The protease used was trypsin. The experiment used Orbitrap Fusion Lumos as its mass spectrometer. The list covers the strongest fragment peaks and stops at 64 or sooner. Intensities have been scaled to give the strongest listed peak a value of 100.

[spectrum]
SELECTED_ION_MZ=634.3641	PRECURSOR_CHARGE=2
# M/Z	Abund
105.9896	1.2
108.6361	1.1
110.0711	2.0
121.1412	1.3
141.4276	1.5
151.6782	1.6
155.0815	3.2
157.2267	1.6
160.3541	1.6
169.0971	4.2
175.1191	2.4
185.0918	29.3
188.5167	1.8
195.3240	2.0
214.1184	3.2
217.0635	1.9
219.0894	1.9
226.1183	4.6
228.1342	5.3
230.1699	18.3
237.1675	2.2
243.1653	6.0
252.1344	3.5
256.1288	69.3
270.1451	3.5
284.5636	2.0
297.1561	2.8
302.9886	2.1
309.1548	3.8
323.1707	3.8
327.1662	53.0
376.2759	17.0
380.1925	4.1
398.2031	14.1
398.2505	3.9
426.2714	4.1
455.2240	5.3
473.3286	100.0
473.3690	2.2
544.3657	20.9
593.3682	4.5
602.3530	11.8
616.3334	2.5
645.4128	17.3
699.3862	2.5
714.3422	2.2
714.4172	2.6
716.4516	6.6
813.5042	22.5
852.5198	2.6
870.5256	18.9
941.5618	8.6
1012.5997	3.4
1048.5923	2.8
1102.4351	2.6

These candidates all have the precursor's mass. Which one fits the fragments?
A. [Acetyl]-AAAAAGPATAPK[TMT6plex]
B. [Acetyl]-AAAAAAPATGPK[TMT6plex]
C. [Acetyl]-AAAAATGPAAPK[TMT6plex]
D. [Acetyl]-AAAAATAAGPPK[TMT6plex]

Which one? A, [Acetyl]-AAAAAGPATAPK[TMT6plex].

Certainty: almost certain, 99%
Marked peaks: 376.2759: y1, 473.3286: y2, 544.3657: y3, 645.4128: y4, 716.4516: y5, 813.5042: y6, 870.5256: y7, 941.5618: y8, 1012.5997: y9, 185.0918: b2, 256.1288: b3, 327.1662: b4, 398.2031: b5, 455.2240: b6, 398.2505: y6-H2O++, 852.5198: y7-H2O, 309.1548: b4-H2O, 380.1925: b5-H2O, 228.1342: a3, 155.0815: internal GP, 169.0971: internal PA, 214.1184: internal AAA, 226.1183: internal AGP, 252.1344: internal PAT-H2O, 270.1451: internal PAT, 297.1561: internal AAGP, 230.1699: tag ion